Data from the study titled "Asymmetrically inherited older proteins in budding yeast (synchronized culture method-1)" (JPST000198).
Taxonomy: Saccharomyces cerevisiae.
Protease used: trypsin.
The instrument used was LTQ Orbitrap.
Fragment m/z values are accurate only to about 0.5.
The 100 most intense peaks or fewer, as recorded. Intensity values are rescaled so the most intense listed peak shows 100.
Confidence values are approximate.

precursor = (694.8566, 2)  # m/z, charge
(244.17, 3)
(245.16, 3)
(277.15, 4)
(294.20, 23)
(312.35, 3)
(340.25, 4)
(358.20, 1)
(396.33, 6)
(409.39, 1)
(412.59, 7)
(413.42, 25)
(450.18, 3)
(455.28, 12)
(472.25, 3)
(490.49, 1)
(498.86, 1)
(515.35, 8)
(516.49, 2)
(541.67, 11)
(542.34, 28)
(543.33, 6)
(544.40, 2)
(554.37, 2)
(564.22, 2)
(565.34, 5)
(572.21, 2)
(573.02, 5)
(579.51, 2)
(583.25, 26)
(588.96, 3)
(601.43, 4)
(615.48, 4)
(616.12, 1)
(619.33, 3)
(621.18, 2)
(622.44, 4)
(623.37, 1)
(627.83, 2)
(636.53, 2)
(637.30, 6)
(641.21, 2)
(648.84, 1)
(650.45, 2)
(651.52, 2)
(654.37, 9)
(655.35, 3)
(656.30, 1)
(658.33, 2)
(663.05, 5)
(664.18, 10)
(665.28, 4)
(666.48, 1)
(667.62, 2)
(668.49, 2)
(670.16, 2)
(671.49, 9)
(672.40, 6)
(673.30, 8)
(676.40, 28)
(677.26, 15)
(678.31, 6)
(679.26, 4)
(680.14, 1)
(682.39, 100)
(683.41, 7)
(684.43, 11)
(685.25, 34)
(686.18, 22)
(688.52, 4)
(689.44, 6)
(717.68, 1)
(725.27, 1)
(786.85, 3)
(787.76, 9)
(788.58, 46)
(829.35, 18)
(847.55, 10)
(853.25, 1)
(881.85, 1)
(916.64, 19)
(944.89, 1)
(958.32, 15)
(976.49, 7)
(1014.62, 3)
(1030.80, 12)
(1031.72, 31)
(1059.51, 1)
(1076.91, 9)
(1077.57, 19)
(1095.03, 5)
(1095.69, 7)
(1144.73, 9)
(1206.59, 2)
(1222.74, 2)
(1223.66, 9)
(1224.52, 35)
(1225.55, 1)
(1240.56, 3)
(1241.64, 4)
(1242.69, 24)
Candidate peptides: {"EDIDQVFELFK[+6.0201]": "high, 99%"}
Modified residues: a heavy SILAC label on K11; Formula: C58[13C]6H95N13O21; Theoretical neutral mass: 1387.6967 Da; Mass error: +1.4 ppm; Matched intensity: 45%; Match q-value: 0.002; Taxon: Saccharomyces cerevisiae; Order taken from the database: E1-D2, L9-K11
Explained peaks: 245.16 -> b2, 340.25 -> b3-H2O, 396.33 -> y3-NH3, 413.42 -> y3, 455.28 -> b4-H2O, 542.34 -> y4, 543.33 -> y4 M+1, 573.02 -> y9²⁺, 583.25 -> b5-H2O, 601.43 -> b5, 671.49 -> y5-H2O, 682.39 -> b6-H2O, 689.44 -> y5, 788.58 -> y6, 847.55 -> b7, 916.64 -> y7, 976.49 -> b8, 1014.62 -> y8-NH3, 1031.72 -> y8, 1144.73 -> y9, 1242.69 -> y10-NH3